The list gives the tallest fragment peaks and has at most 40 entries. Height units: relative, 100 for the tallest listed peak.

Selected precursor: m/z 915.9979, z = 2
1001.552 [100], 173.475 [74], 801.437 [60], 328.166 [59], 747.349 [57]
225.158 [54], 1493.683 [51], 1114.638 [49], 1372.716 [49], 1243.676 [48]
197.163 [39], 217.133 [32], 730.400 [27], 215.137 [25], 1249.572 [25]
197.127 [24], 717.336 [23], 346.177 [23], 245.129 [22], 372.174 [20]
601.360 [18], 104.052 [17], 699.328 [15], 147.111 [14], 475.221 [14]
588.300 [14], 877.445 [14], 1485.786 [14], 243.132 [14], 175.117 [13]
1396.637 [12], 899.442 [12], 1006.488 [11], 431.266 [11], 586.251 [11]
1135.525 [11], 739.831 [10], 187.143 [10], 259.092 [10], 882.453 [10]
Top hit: LTMLEELSLAENQLVK (very strong)
Chemical formula: C80H139N19O27S | Mass error: +0.2 ppm | Intensity explained: 61% | Protein: Mimecan (ROHU_013002, A0A498N7R3) | Position in protein: 100-115 | Organism: Labeo rohita
Ion assignments:
* 1001.552 = y9
* 801.437 = y7
* 328.166 = b3-18
* 1114.638 = y10
* 1372.716 = y12
* 1243.676 = y11
* 217.133 = internal-ML-28
* 730.400 = y6
* 215.137 = b2
* 197.127 = b2-18
* 717.336 = b6
* 346.177 = b3
* 245.129 = internal-ML
* 372.174 = internal-LEE
* 601.360 = y5
* 104.052 = imm(M)
* 699.328 = b6-18
* 147.111 = y1
* 588.300 = b5
* 243.132 = internal-LE
* 899.442 = b8-18
* 187.143 = a2
* 259.092 = internal-EE

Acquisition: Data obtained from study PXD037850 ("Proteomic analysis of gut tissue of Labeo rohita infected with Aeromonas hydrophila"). Biological source: Labeo rohita. Proteomic comparison of intestine tissue of Labeo rohita (rohu) infected with Aeromonas hydrophila versus PBS-injected controls, sampled 48 hours after challenge. Label-free discovery proteomics on four pooled samples per group, with targeted SRM validation. Conditions of this sample: material: intestine tissue; treatment: vehicle (PBS injection); time: 48 hours post infection. Digest: trypsin. MS instrument: Orbitrap Fusion | fragmentation: HCD.